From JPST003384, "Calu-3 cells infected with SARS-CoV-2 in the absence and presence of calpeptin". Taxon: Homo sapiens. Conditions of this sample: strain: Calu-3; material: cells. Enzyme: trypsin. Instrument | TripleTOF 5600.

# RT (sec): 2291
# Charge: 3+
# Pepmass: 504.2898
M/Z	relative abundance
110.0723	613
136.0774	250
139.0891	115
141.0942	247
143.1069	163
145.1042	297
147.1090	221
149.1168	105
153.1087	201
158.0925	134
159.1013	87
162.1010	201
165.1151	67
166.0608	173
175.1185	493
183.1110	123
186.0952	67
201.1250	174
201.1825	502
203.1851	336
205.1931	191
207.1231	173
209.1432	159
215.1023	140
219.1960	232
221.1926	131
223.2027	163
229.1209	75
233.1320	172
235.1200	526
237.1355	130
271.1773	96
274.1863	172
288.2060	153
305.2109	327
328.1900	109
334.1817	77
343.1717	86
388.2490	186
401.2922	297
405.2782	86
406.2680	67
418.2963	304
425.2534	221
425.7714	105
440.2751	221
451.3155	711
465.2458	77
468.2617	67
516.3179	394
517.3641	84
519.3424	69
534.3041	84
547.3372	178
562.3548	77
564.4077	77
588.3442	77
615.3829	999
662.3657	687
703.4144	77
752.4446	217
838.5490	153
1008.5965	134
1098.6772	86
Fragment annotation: y(1) +R at 175.1185 | y(2) +I at 288.2060 | y(3) +I at 401.2922 | y(4) +D at 516.3179 | y(5) +V at 615.3829 | y(6) +H at 752.4446 | y(7) 2+ +P at 425.2534 | b(1) +[iTRAQ8plex]-L at 418.2963 | b(2) +E at 547.3372 | b(3) +D at 662.3657 | y(1)-NH3 at 158.0925 | y(2)-NH3 at 271.1773 | a(2) at 519.3424 | internal VDI at 328.1900 | internal HVDI at 465.2458 | immonium H at 110.0723 | cleaved tag at 305.2109
Proposed peptide: [iTRAQ8plex]-LEDPHVDIIR (99%)
Modified residues: an iTRAQ 8-plex tag on the N-terminus
Molecular formula: C60[13C]7H111N18[15N]O20
Matched intensity: 40%
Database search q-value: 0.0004
From protein: Transmembrane protein 43 (TMEM43, Q9BTV4)
Protein positions: 211-220
Species: Homo sapiens
Residues whose order the peaks leave open: none